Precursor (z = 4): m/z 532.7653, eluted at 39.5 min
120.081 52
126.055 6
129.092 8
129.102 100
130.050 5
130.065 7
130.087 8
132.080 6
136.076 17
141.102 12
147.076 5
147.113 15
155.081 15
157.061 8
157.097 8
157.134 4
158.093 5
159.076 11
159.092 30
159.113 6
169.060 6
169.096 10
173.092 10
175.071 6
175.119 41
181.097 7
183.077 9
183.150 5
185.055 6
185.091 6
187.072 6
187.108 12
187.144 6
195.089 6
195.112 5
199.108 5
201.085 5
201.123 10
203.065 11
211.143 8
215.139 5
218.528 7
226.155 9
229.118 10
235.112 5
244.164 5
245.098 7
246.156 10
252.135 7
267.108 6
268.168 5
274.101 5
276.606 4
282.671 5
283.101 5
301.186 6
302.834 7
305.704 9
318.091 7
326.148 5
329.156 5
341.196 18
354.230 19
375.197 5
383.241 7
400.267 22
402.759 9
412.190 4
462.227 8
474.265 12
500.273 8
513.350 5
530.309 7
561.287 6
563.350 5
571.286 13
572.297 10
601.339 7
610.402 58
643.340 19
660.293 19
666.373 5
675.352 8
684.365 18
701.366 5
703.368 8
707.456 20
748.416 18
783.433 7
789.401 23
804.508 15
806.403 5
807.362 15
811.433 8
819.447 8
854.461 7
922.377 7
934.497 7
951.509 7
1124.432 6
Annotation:
| m/z | ion |
|---|---|
| 175.119 | y1 |
| 400.267 | y3 |
| 513.350 | y4 |
| 610.402 | y5 |
| 305.704 | y5^2 |
| 707.456 | y6 |
| 354.230 | y6^2 |
| 804.508 | y7 |
| 402.759 | y7^2 |
| 201.085 | b2 |
| 158.093 | y1-NH3 |
| 383.241 | y3-NH3 |
| 183.077 | b2-H2O |
| 173.092 | a2 |
| 274.101 | int ASD |
| 318.091 | int SDD |
| 120.081 | F immonium |
Best match: EASDDFETRTGDPPPLPKR (confidence 0.90)
Modifications: none; Elemental formula: C91H142N26O33; Theoretical neutral mass: 2127.0233 Da; Bond coverage: 7 of 18; Precursor neutral mass: 2127.032 Da
Probable co-eluting peptide: KNSEIAPAVLTEHGK, 3+, precursor 531.96. Ions: y1 147.113, y3 341.196, y5 571.286, b6 643.340, y6 684.365, y7 783.433, b8 811.433

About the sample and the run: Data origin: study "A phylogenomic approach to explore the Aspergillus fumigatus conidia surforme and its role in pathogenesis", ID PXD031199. Trypsin shaving of the conidial surface of four Aspergillus species (A. fumigatus, A. fischeri, A. oerlinghausenensis, A. lentulus) in resting and swollen (4 h germinated) conidia. The aim is to find surface proteins unique to A. fumigatus. Three biological replicates per species. Sample conditions: material: conidial surface peptides (trypsin shaving); medium: potato dextrose agar. The enzyme used for digestion was trypsin. For these measurements the instrument was Q Exactive HF.